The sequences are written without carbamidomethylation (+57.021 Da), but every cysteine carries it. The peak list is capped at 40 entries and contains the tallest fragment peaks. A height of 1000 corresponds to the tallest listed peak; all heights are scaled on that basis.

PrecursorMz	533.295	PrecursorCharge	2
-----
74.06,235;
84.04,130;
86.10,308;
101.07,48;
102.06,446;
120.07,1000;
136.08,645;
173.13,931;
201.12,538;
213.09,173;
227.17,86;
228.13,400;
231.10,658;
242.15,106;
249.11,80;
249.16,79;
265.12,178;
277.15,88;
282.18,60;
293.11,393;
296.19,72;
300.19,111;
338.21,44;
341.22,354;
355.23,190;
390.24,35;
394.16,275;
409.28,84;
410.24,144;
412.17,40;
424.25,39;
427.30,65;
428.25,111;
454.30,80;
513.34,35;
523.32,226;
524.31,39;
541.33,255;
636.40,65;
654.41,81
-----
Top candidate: SIVQLLYET
Certainty: 99%
Molecular formula: C49H80N10O16
Monoisotopic mass: 1064.5754 Da
Intensity explained: 95%
Cleavages seen: 7 of 8
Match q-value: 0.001
Protein: Histidine kinase/HSP90-like ATPase domain-containing protein (SMACR_04445, A0A8S8ZWW4)
Taxon: Sordaria macrospora
Order taken from the database: S1-I2
What each peak is:
-----
74.06,235 [immonium T];
84.04,130 [immonium E-H2O];
86.10,308 [immonium L/I];
101.07,48 [immonium Q];
102.06,446 [y(1)-H2O];
120.07,1000 [y(1)];
136.08,645 [immonium Y];
173.13,931 [a(2)];
201.12,538 [b(2)];
213.09,173 [unassigned];
227.17,86 [internal-LL];
228.13,400 [internal-VQ];
231.10,658 [y(2)-H2O];
242.15,106 [internal-QL];
249.11,80 [y(2)];
249.16,79 [internal-LY-CO];
265.12,178 [internal-YE-CO];
277.15,88 [internal-LY];
282.18,60 [b(3)-H2O];
293.11,393 [internal-YE];
296.19,72 [unassigned];
300.19,111 [b(3)];
338.21,44 [unassigned];
341.22,354 [internal-IVQ];
355.23,190 [internal-QLL];
390.24,35 [internal-LLY];
394.16,275 [y(3)-H2O];
409.28,84 [unassigned];
410.24,144 [b(4)-H2O];
412.17,40 [y(3)];
424.25,39 [unassigned];
427.30,65 [unassigned];
428.25,111 [b(4)];
454.30,80 [internal-IVQL];
513.34,35 [a(5)];
523.32,226 [b(5)-H2O];
524.31,39 [b(5)-NH3];
541.33,255 [b(5)];
636.40,65 [b(6)-H2O];
654.41,81 [b(6)]
-----

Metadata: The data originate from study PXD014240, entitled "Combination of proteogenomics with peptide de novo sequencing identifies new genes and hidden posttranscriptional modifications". Taxon: Sordaria macrospora. The digesting enzyme was trypsin.